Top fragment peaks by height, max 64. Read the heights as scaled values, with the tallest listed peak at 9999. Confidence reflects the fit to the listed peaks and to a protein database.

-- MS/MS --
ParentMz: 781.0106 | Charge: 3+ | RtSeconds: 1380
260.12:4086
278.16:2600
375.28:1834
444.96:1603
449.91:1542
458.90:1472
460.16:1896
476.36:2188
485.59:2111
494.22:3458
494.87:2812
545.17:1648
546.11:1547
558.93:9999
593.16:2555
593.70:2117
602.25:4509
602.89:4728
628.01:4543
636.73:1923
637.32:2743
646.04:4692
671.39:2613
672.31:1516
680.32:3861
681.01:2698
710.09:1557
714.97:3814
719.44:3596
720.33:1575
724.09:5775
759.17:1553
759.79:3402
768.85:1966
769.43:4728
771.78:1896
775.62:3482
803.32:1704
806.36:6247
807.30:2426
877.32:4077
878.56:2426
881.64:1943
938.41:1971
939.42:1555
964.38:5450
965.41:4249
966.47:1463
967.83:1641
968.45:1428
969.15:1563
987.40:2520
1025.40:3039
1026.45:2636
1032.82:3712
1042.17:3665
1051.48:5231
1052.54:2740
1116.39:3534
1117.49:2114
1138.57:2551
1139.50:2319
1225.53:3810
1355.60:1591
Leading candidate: YNEHRDTAESSSSASNETDLK
Conf.: 0.99
Alternatives: -
Formula: C93H145N29O42 | Monoisotopic mass: 2340.0102 Da | Precursor mass error: -0.1 ppm | Bonds covered: 14 of 20 | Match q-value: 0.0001 | Observed mass: 2340.010 Da
What each peak is:
  260.12 y(2)
  375.28 y(3)
  476.36 y(4)
  719.44 y(6)
  806.36 y(7)
  877.32 y(8)
  964.38 y(9)
  1051.48 y(10)
  1138.57 y(11)
  1225.53 y(12)
  967.83 y(18)^2
  278.16 b(2)
  458.90 b(7)^2
  987.40 b(8)
  494.22 b(8)^2
  1116.39 b(9)
  558.93 b(9)^2
  602.25 b(10)^2
  646.04 b(11)^2
  460.16 b(12)^3
  593.16 b(10)-18^2
  636.73 b(11)-18^2
  680.32 b(12)-18^2
  803.32 b(15)-17^2 or b(15)-18^2
  720.33 y(6) 13C
  807.30 y(7) 13C
  965.41 y(9) 13C
  1052.54 y(10) 13C
  1117.49 b(9) 13C
  1139.50 y(11) 13C

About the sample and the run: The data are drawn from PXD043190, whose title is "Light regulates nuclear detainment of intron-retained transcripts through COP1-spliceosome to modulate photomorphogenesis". Taxonomy: Arabidopsis thaliana. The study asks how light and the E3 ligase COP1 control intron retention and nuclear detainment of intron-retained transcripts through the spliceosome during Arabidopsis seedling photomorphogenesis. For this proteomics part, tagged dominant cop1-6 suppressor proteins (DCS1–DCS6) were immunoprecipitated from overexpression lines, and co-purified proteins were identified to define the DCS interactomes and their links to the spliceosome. Conditions of this sample: genotype: DCS5 overexpression (YFP tag); treatment: immunoprecipitation bait DCS5 (YFP tag). The protein sample was treated with trypsin for digestion. Instrument used: Orbitrap Fusion. Fragmentation used: HCD. Fragments were measured at unit resolution, so match them within 0.5 m/z.